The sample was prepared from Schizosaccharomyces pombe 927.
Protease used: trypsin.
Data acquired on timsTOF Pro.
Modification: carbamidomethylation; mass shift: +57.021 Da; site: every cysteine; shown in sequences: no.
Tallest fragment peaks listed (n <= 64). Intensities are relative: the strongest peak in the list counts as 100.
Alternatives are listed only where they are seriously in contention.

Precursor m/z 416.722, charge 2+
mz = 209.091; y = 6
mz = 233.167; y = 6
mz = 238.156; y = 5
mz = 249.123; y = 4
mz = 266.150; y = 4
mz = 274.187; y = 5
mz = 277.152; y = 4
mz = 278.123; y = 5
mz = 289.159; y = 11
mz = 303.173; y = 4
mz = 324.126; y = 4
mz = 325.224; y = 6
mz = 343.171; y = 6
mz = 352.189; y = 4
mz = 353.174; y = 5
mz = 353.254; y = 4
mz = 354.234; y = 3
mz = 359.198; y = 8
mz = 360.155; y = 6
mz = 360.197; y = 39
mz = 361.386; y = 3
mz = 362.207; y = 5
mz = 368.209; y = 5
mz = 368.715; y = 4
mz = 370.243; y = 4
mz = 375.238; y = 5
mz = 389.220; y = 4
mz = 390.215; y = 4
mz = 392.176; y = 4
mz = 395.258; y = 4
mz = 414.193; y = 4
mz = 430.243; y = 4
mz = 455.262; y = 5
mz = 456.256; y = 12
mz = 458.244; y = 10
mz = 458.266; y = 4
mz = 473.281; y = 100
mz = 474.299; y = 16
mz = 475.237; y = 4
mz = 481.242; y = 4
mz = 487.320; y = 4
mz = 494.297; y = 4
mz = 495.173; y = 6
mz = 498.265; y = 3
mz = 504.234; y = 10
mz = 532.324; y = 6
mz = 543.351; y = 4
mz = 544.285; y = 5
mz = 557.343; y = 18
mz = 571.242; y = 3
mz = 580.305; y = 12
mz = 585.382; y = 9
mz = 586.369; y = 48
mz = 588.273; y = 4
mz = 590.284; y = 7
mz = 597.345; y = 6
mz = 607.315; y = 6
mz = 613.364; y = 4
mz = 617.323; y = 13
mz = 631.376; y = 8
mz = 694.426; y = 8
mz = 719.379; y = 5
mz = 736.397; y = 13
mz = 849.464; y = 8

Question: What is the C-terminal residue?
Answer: Arginine, R.

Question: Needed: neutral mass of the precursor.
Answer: The calculation (m/z − 1.00728) × 2 returns 831.429 Da.

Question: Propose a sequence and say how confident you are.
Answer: DMIIAGGR (near certain, 98%)

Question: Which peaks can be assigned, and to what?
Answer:
289.159 → y3
343.171 → y4-NH3
360.155 → b3
360.197 → y4
456.256 → y5-NH3
473.281 → y5
544.285 → b5
586.369 → y6

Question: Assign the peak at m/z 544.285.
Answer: The annotation at m/z 544.285 is b5, which stands for the first 5 residues (DMIIA), charge 1+.

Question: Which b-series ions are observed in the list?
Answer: b3 and b5.